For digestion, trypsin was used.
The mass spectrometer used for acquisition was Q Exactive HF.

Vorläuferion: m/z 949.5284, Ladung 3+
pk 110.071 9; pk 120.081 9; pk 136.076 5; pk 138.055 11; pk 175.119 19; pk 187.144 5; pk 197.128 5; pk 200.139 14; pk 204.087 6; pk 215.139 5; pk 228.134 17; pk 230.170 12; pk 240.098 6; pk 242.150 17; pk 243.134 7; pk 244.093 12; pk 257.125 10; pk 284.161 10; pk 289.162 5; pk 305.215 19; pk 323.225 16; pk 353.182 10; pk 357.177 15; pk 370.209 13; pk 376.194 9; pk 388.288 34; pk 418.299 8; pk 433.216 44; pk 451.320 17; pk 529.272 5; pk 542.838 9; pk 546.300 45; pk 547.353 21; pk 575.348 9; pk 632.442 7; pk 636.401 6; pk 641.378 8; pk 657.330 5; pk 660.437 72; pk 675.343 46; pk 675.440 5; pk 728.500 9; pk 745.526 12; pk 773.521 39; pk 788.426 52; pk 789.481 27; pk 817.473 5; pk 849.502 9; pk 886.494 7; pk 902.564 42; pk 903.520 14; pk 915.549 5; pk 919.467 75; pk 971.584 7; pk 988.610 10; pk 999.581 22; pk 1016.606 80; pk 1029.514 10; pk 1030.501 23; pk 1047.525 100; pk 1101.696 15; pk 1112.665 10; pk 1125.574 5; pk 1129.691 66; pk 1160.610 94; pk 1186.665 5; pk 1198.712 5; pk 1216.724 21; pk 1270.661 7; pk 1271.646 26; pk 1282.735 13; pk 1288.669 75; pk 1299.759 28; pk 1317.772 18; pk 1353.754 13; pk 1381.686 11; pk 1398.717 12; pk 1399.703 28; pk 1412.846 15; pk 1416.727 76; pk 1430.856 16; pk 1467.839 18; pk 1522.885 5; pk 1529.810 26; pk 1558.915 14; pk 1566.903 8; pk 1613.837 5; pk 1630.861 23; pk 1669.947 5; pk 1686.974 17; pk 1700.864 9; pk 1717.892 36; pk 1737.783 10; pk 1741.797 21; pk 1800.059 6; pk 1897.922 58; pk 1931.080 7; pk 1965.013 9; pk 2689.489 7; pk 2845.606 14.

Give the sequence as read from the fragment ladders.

The uncharged mass of the precursor at m/z 949.5284 (3+) is 2845.563 Da.

y series, C-terminal residue first, counted from water plus a proton (19.018):
y1 175.119: +156.101 = R
y2 289.162: +114.043 = N
y3 376.194: +87.032 = S
y4 433.216: +57.022 = G
y5 546.300: +113.084 = L/I
y6 675.343: +129.043 = E
y7 788.426: +113.083 = L/I
y8 919.467: +131.041 = M
y9 1047.525: +128.058 = Q
y10 1160.610: +113.085 = L/I
y11 1288.669: +128.059 = Q
y12 1416.727: +128.058 = Q
y13 1529.810: +113.083 = L/I
y14 1630.861: +101.051 = T
y15 1717.892: +87.031 = S
Step from the final y ion to the whole peptide (MH+): 1128.68 = a gap (residues unknown)

b ions, from the N-terminus, starting at a proton (1.007):
b2 228.134: +227.127 = a gap (could be A + R, or L/I + N, or Q + V, in either order)
b3 660.437: +432.303 = K(+304.21)
b4 773.521: +113.084 = L/I
b5 902.564: +129.043 = E
b6 1016.606: +114.042 = N
b7 1129.691: +113.085 = L/I
b8 1216.724: +87.033 = S
b9 1317.772: +101.048 = T
b10 1430.856: +113.084 = L/I
b11 1558.915: +128.059 = Q
b12 1686.974: +128.059 = Q
b13 1800.059: +113.085 = L/I

Reading, N- to C-terminus: [gap 227.127]K(tmtpro)LENLSTLQQLQMLELGSNR (unresolved stretches are given as masses). Leu and Ile weigh the same, so both are written L.

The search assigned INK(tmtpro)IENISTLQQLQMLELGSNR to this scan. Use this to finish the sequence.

The gap of 227.127 is IN, calculated 227.127.
The peptide's calculated mass is 2845.566 Da.

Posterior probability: 99%
Annotated peaks:
175.119  y1
187.144  TL-CO internal
197.128  TL-H2O internal
200.139  a2
215.139  TL internal
228.134  b2
242.150  LQ internal
243.134  IE internal
244.093  EN internal
257.125  QQ internal
289.162  y2
305.215  tag ion
357.177  IEN internal
370.209  LQQ internal
376.194  y3
433.216  y4
529.272  y5-NH3
546.300  y5
547.353  NK(tmtpro) internal
632.442  a3
657.330  y6-H2O
660.437  b3
675.343  y6
675.440  K(tmtpro)IE internal
745.526  a4
773.521  b4
788.426  y7
789.481  NK(tmtpro)IE internal
902.564  b5
919.467  y8
988.610  a6
999.581  b6-NH3
1016.606  b6
1029.514  y9-H2O
1030.501  y9-NH3
1047.525  y9
1101.696  a7
1112.665  b7-NH3
1129.691  b7
1160.610  y10
1198.712  b8-H2O
1216.724  b8
1270.661  y11-H2O
1271.646  y11-NH3
1288.669  y11
1299.759  b9-H2O
1317.772  b9
1398.717  y12-H2O
1399.703  y12-NH3
1412.846  b10-H2O
1416.727  y12
1430.856  b10
1529.810  y13
1558.915  b11
1613.837  y14-NH3
1630.861  y14
1669.947  b12-NH3
1686.974  b12
1700.864  y15-NH3
1717.892  y15
1800.059  b13